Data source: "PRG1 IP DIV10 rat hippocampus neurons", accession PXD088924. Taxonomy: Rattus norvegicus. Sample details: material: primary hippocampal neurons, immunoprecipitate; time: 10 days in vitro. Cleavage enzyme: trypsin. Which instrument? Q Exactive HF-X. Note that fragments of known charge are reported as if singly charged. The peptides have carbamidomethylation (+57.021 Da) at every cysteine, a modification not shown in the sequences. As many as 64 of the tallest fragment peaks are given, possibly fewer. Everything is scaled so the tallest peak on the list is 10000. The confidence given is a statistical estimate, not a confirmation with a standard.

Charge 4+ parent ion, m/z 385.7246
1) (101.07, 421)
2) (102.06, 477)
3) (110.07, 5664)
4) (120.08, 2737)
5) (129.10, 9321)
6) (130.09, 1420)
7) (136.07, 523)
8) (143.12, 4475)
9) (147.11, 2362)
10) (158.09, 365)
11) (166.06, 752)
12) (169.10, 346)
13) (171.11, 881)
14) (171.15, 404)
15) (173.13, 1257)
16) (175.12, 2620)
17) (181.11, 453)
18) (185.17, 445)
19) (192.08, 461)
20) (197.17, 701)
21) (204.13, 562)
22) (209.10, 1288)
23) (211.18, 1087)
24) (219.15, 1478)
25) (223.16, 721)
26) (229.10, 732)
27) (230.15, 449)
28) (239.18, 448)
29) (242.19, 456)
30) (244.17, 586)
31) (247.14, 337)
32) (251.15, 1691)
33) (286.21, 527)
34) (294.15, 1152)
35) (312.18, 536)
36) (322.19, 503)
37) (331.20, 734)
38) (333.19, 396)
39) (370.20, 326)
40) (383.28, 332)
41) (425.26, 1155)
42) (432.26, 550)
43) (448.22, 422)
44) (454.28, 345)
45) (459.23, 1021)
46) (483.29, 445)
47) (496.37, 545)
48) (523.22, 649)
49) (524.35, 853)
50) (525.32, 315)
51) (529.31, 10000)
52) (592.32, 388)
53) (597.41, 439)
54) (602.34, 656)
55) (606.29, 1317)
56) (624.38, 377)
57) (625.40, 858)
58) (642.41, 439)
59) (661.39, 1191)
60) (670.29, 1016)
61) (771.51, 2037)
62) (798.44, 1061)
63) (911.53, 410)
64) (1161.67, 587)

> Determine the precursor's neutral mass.
In daltons, 1538.869, from (m/z − 1.00728) × 4.

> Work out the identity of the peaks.
- y1, 175.12
- y2, 312.18
- y3, 425.26
- y5, 661.39
- y5++, 331.20
- y6, 798.44
- y7, 911.53
- y9, 1161.67
- b2, 171.11
- y1-NH3, 158.09
- a2, 143.12
- internal LAH, 322.19
- imm. H, 110.07

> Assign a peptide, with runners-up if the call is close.
GLAHLHIHHVIHR (99%)